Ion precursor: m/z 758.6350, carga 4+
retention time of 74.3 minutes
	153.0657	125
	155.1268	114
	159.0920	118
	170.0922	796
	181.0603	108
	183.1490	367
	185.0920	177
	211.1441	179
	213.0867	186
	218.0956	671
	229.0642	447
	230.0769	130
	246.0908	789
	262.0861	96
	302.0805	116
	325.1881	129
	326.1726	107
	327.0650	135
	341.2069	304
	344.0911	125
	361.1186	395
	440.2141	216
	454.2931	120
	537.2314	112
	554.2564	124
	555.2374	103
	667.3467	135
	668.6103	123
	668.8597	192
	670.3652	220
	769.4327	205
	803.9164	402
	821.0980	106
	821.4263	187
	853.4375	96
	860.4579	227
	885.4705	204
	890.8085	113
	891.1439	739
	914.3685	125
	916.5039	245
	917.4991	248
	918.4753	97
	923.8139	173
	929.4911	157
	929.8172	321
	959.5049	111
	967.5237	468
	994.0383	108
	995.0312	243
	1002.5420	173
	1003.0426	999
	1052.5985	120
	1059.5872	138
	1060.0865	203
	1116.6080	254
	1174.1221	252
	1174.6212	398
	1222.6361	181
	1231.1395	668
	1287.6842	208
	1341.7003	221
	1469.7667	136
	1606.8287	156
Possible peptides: {"NMDPLNDNIATLLHQSSDK[+8.0142]FVSELWK[+8.0142]": 0.99}
Elemental formula: C121[13C]12H207N31[15N]4O43S | Calculated mass: 3030.5092 Da | Precursor error: +0.6 ppm | From protein: Myosin-9 (MYH9, P35579) | Location: 588-613 | Measured neutral mass: 3030.511 Da | Residues the ladder does not order: N1-M2, T11-L12, S16-K19, S22-E23
Interpreted peaks: [(1003.0426, "y17 2+"), (246.0908, "b2"), (891.1439, "y23 3+"), (218.0956, "a2"), (1231.1395, "y21 2+"), (967.5237, "y16 2+"), (229.0642, "b2-NH3"), (803.9164, "y13 2+"), (1174.6212, "y20 2+ isotope"), (361.1186, "b3"), (183.1490, "internal PL-CO"), (929.8172, "y24 3+ isotope"), (341.2069, "y2"), (1116.6080, "y19 2+"), (1174.1221, "y20 2+"), (917.4991, "y7 isotope"), (916.5039, "y7"), (860.4579, "y14 2+"), (1341.7003, "y11"), (670.3652, "y5"), (440.2141, "internal DPLN"), (1287.6842, "y22 2+"), (769.4327, "y6"), (1060.0865, "y18 2+ isotope"), (668.8597, "y23 4+ isotope"), (821.4263, "y21 3+ isotope"), (213.0867, "internal DP"), (1222.6361, "y21-NH3 2+"), (211.1441, "internal PL"), (185.0920, "internal DP-CO"), (929.4911, "y24 3+"), (1606.8287, "y13"), (1059.5872, "y18 2+"), (1469.7667, "y12"), (667.3467, "internal PLNDNI"), (230.0769, "internal ND"), (325.1881, "internal PLN"), (914.3685, "b8"), (344.0911, "b3-NH3"), (554.2564, "internal PLNDN"), (668.6103, "y23 4+"), (454.2931, "y3"), (159.0920, "immonium W"), (155.1268, "y1"), (994.0383, "y17-H2O 2+"), (326.1726, "internal DPL"), (821.0980, "y21 3+")]

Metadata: Taxonomy: Homo sapiens. The study asks how the stress granule nucleator G3BP1 partitions mRNAs and proteins under arsenite-induced oxidative stress in prostate cancer PC-3 cells. For proteomics, APEX proximity labelling compared heavy SILAC cells expressing APEX-G3BP1 with light SILAC cells expressing empty APEX vector, with or without arsenite. Biotinylated proteins were pulled down with streptavidin and the light and heavy samples were mixed per run. Recorded for this sample: strain: PC-3; material: cells; extract: streptavidin pull-down of APEX-biotinylated proteins; silac mix: light empty-vector APEX control and heavy APEX-G3BP1. The digestion used trypsin. Spectra were acquired by HCD fragmentation; the instrument was Orbitrap Fusion Lumos.